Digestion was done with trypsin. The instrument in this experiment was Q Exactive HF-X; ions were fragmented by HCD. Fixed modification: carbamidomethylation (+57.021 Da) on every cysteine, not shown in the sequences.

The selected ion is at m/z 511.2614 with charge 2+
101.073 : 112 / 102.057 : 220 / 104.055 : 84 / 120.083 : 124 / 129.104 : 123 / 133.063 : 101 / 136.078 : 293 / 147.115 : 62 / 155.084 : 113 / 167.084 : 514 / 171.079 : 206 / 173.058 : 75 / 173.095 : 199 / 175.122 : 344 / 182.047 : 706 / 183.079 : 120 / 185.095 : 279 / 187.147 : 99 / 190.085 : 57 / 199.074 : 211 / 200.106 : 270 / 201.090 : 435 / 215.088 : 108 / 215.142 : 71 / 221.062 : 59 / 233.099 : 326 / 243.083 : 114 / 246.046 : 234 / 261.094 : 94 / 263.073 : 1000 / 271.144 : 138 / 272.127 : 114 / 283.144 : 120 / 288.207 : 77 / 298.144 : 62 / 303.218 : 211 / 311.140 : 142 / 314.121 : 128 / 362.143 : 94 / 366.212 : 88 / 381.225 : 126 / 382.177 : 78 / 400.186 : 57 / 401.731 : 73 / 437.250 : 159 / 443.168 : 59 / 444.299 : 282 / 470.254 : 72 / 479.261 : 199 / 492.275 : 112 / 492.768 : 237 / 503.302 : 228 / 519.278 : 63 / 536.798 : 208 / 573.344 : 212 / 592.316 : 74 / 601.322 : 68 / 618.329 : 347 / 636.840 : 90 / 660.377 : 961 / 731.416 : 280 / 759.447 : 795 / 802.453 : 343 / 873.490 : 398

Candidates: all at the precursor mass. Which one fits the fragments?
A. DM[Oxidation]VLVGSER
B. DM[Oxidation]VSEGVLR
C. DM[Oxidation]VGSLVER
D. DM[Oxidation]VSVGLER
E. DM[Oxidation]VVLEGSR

The answer is B. Matched b and y ions stand at 5 for A, 8 for B, 5 for C, 6 for D and 5 for E.

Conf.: 0.99
Peak labels: 102.057 immonium E | 104.055 immonium M | 175.122 y1 | 199.074 b2-CH4SO | 263.073 b2 | 288.207 y2 | 298.144 b3-CH4SO | 362.143 b3 | 444.299 y4 | 479.261 prec-CH4SO++ | 573.344 y5 | 660.377 y6 | 759.447 y7
Looks chimeric with: EMAEAQAALDAEKR (3+), giving 261.094 b2 | 303.218 y2 | 503.302 y4 | 618.329 y5 | 731.416 y6 | 802.453 y7 | 873.490 y8